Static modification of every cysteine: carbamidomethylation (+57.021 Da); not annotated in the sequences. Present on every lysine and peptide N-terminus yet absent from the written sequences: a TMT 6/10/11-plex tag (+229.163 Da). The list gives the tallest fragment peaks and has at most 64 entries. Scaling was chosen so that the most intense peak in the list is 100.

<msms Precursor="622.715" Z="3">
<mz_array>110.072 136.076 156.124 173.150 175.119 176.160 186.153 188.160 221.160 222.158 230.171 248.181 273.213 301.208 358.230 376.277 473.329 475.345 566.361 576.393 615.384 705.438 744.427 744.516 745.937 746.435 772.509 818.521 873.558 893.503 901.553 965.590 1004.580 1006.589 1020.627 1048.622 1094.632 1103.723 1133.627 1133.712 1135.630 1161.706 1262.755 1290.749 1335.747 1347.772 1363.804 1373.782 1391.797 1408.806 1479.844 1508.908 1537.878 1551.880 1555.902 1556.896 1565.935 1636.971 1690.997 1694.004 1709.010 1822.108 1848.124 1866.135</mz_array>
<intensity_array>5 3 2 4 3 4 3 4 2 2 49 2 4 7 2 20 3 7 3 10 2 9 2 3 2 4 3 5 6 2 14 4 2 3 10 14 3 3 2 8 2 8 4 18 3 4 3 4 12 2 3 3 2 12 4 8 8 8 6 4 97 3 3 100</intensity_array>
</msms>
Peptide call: AGGKEFLETVK [99%]
Modified residues: only the fixed ones
Chemical formula: C77[13C]12H147N16[15N]3O23
Theoretical neutral mass: 1865.1231 Da
Matched intensity: 61%
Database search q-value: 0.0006
Protein's organism: Homo sapiens
Observed mass: 1865.123 Da
Order taken from the database: G3-K4
Annotated peaks: 376.277 -> y1+, 475.345 -> y2+, 576.393 -> y3+, 705.438 -> y4+, 818.521 -> y5+, 965.590 -> y6+, 1094.632 -> y7+, 1508.908 -> y9+, 1565.935 -> y10+, 301.208 -> b1+, 358.230 -> b2+, 772.509 -> b4+, 901.553 -> b5+, 1048.622 -> b6+, 1161.706 -> b7+, 1290.749 -> b8+, 1391.797 -> b9+, 745.937 -> b10++, 1373.782 -> b9-H2O+, 273.213 -> a1+, 744.516 -> a4+, 873.558 -> a5+, 1020.627 -> a6+, 1133.712 -> a7+, 1262.755 -> a8+, 1363.804 -> a9+, 1866.135 -> precursor+, 230.171 -> cleaved tag, 746.435 -> b10++ iso1

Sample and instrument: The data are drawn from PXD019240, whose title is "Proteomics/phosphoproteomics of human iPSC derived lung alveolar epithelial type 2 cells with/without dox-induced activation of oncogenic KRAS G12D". Material from Homo sapiens was analysed. Sample conditions: strain: iPSC line with NKX2-1 GFP and SFTPC tdTomato reporters; material: iPSC-derived alveolar epithelial type 2 cells; genotype: doxycycline-inducible KRAS G12D in AAVS1; extract: whole proteome; tmt mix: doxycycline vs vehicle. Peptides were generated by digestion with trypsin. The mass spectrometer was Q Exactive HF-X. Fragments with a clear isotope pattern were recalculated as singly charged ions.